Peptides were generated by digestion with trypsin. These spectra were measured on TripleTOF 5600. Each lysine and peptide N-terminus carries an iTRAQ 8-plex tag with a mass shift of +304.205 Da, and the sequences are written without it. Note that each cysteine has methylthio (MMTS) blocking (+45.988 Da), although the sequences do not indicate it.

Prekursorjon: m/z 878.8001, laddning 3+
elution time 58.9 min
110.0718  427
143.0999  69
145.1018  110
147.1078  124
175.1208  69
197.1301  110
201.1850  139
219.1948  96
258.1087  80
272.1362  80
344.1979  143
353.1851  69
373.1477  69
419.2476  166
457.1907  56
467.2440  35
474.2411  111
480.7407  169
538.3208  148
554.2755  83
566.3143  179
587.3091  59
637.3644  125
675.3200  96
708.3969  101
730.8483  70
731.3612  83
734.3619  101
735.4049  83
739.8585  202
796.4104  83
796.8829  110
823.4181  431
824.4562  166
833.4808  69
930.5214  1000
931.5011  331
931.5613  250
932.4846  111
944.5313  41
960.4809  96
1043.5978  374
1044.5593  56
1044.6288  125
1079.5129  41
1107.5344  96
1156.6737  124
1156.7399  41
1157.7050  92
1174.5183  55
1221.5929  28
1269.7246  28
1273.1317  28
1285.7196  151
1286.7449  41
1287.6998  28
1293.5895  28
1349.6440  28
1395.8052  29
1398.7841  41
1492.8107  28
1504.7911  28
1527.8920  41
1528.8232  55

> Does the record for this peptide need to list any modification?
No modification to report.

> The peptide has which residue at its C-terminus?
R, that is, arginine.

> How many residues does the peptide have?
20 amino acid residues.

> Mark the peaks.
175.1208 -> y1 +R | 474.2411 -> y4 +NAN | 930.5214 -> y8 | 1043.5978 -> y9 +L | 1156.6737 -> y10 +I | 1285.7196 -> y11 +E | 419.2476 -> b1 +N | 566.3143 -> b2 +F | 637.3644 -> b3 +A | 708.3969 -> b4 +A | 823.4181 -> b5 +D | 960.4809 -> b6 +H | 480.7407 -> b6++ | 1107.5344 -> b7 +F | 554.2755 -> b7++ | 1221.5929 -> b8 +N | 1349.6440 -> b9 +Q | 675.3200 -> b9++ | 739.8585 -> b10++ +E | 272.1362 -> y2-NH3 | 730.8483 -> b10-H2O++ | 538.3208 -> a2 | 932.4846 -> a6 | 258.1087 -> int(QE) | 344.1979 -> int(PVF) | 110.0718 -> H immonium

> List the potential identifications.
* NFAADHFNQEILPVFLNANR	very high

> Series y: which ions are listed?
y1, y4, y8, y9, y10 and y11.

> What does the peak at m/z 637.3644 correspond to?
m/z 637.3644 represents b3, namely the first 3 residues (NFA), charge 1+.

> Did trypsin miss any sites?
Zero missed sites.